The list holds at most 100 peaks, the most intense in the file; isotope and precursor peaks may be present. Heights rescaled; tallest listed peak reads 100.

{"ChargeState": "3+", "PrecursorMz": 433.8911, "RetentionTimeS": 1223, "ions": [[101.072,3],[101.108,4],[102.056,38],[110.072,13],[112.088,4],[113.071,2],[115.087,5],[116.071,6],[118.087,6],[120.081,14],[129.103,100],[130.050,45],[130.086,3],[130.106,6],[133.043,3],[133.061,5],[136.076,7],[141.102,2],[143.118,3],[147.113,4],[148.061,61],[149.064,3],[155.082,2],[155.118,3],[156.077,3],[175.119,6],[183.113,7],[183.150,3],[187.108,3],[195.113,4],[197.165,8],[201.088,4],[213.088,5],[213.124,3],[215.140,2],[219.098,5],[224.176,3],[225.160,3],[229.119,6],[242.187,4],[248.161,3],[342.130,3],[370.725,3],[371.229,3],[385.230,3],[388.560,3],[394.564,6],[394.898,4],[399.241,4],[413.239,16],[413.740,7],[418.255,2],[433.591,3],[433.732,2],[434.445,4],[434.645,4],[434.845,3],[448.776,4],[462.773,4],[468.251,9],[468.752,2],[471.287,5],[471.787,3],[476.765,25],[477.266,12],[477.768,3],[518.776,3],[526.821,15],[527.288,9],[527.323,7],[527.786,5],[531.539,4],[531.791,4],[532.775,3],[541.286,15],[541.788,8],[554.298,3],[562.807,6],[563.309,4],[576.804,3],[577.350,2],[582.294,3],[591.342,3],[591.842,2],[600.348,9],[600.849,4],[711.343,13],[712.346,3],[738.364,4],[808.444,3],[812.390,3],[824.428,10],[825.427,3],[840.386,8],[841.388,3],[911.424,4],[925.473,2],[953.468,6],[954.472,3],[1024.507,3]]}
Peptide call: KLENVRPDEAE
ID confidence: 0.99
Modifications: none | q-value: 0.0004 | Observed mass: 1298.651 Da | Residues whose order the peaks leave open: K1-L2, N4-R6, P7-D8
Fragment matches: a1 = 101.108 | imm. E = 102.056 | imm. R-NH3 = 112.088 | y1-H2O = 130.050 | y1 = 148.061 | y1 M+1 = 149.064 | y2-H2O = 201.088 | y2 = 219.098 | b2-H2O = 224.176 | b2-NH3 = 225.160 | b2 = 242.187 | int PDE = 342.130 | b6²⁺ = 370.725 | b3 = 371.229 | b4-NH3 = 468.251 | b8²⁺ = 476.765 | b8²⁺ M+1 = 477.266 | b8²⁺ M+2 = 477.768 | b9-NH3²⁺ = 532.775 | b9²⁺ = 541.286 | b9²⁺ M+1 = 541.788 | b10²⁺ = 576.804 | y8-H2O = 911.424

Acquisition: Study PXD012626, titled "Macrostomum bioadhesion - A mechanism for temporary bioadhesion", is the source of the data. Material from Macrostomum lignano was analysed. Conditions of this sample: strain: DV1; material: tail tissue; extract: deglycosylated. The digestion used Lys-N. Instrument = Q Exactive; fragmentation = HCD.